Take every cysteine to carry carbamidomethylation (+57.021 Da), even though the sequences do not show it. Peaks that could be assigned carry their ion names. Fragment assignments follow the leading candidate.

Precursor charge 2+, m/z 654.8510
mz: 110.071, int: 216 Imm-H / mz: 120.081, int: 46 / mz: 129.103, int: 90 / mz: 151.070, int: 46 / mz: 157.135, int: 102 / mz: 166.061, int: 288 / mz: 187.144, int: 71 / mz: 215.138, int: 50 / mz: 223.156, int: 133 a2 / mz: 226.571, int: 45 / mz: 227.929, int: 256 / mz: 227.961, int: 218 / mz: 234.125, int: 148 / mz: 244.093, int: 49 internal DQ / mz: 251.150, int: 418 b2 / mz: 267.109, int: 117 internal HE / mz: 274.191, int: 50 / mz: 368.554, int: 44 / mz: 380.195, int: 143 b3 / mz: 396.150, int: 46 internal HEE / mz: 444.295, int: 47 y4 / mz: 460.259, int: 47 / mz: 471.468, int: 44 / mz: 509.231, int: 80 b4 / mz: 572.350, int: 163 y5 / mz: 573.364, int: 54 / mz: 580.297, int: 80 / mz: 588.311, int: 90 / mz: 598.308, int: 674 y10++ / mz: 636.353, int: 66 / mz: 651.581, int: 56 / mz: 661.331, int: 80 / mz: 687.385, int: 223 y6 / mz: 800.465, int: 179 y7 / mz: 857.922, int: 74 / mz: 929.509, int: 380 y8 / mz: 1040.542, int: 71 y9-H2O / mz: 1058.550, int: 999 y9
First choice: IHEEIDQVIGR
How sure: 0.99
Modified residues: none | Elemental formula: C56H93N17O19 | Error: +3.1 ppm | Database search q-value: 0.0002 | Protein match: Cytochrome P450 (LOC101707867, G5C9W3) | Position in protein: 327-337 | Taxon: Heterocephalus glaber | Precursor neutral mass: 1307.687 Da

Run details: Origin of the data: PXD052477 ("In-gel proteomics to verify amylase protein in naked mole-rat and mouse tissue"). The study covers Mus musculus and Heterocephalus glaber. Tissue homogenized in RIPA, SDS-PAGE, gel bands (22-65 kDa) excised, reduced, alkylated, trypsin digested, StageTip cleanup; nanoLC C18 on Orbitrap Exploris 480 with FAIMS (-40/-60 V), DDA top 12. Sample details: extract: in-gel tryptic digest. enzyme=trypsin. The peptide ions were fragmented by HCD; the mass spectrometer was Orbitrap Exploris 480.